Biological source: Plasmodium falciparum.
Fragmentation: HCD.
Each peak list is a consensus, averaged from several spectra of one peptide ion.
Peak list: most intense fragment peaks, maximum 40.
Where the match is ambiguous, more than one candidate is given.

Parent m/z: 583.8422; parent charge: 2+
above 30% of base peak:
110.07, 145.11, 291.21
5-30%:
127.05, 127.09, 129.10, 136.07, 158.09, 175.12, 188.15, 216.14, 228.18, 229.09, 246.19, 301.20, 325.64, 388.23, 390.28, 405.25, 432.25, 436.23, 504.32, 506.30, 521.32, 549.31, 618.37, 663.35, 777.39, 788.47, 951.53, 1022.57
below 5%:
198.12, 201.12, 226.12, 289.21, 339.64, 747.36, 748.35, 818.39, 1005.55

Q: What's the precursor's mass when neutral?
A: The expression (m/z − 1.00728) × 2 evaluates to 1165.670 Da.

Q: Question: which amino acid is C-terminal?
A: Residue: lysine (K).

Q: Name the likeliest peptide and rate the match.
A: [iTRAQ4plex]-AYGLNNVK[iTRAQ4plex] (confident)

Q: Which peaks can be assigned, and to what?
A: imm. Y = 136.07; whole tag = 145.11; a1 = 188.15; b1 = 216.14; int(NN) = 229.09; y1 = 291.21; y2 = 390.28; b3 = 436.23; y3 = 504.32; a4 = 521.32; b4 = 549.31; y4 = 618.37; b5 = 663.35; b6 = 777.39; y6 = 788.47; y7 = 951.53

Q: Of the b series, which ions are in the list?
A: b1, b3, b4, b5 and b6.

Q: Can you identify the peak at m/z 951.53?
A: For m/z 951.53, the assignment is y7: the last 7 residues (YGLNNVK), charge 1+.

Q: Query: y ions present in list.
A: y1, y2, y3, y4, y6 and y7.